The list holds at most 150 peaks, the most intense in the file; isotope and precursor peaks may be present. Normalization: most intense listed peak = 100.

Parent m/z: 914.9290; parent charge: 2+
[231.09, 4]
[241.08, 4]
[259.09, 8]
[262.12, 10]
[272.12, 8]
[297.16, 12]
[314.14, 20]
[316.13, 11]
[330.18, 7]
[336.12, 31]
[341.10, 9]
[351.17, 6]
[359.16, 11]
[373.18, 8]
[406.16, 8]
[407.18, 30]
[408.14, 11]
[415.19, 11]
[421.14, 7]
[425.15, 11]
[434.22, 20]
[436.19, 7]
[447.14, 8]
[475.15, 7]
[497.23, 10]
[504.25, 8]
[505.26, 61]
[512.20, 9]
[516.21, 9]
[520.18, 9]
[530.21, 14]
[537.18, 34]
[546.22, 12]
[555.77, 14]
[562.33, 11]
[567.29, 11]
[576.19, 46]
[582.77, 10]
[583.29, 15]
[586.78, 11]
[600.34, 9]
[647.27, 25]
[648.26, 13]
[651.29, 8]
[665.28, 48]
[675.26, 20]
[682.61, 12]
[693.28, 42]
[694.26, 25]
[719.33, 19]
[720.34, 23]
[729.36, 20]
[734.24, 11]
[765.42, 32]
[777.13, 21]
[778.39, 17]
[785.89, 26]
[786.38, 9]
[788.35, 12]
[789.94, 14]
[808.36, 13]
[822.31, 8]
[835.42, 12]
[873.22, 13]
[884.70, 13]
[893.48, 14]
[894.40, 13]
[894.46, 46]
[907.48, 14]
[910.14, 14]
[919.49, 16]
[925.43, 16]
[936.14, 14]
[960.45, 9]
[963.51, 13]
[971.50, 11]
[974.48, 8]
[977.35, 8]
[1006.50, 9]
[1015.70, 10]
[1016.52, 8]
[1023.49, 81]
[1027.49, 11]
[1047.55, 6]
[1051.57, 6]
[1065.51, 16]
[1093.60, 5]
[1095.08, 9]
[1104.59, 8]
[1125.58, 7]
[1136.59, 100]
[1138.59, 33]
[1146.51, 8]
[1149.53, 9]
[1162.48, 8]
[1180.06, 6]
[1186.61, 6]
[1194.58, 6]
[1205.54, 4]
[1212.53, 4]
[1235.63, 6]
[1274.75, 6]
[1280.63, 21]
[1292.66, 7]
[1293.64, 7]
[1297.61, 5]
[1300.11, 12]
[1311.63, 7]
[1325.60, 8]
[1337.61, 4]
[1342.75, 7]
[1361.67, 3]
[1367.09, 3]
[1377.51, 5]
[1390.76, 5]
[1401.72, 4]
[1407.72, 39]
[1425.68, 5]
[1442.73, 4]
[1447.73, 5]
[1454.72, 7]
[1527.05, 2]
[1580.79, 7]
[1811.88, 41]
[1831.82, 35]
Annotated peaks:
434.22 y4
505.26 y5 +A
765.42 y7 +FL
894.46 y8 +E
1023.49 y9 +E
1136.59 y10 +I
1292.66 y12 +GV
1407.72 y13 +N(+0.98)
785.89 y14^2+ +Y
259.09 b2 +EE
537.18 b4 +YN(+0.98)
693.28 b6 +GV
600.34 y6-H2O
241.08 b2-H2O
576.19 b5-H2O
675.26 b6-H2O
788.35 b7-H2O
665.28 a6
336.12 internal YN(+0.98)G
406.16 internal EEF
408.14 internal EYN(+0.98)
Possible peptides:
#1 EEYN(+0.98)GVIEEFLATGEK, very high
Mods: deamidation on N4
Elemental formula: C81H121N17O31
Monoisotopic mass: 1827.8414 Da
Intensity explained: 37%
Cleavages seen: 9 of 15
Measured neutral mass: 1827.843 Da
Order taken from the database: G5-V6, F10-L11, T13-K16

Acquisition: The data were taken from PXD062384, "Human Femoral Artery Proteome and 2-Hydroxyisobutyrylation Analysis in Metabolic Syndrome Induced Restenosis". Source species: Homo sapiens. The study examines how metabolic syndrome relates to restenosis after stenting in peripheral arterial disease, profiling the proteome and lysine 2-hydroxyisobutyrylation (Khib) in human femoral artery tissue. Whole-proteome and Khib-modified peptide analyses were performed on restenotic vessels from patients with and without metabolic syndrome. Digestion enzyme: trypsin. Which instrument? timsTOF Pro. Fragment m/z values are singly charged equivalents where a charge could be assigned, and as recorded otherwise.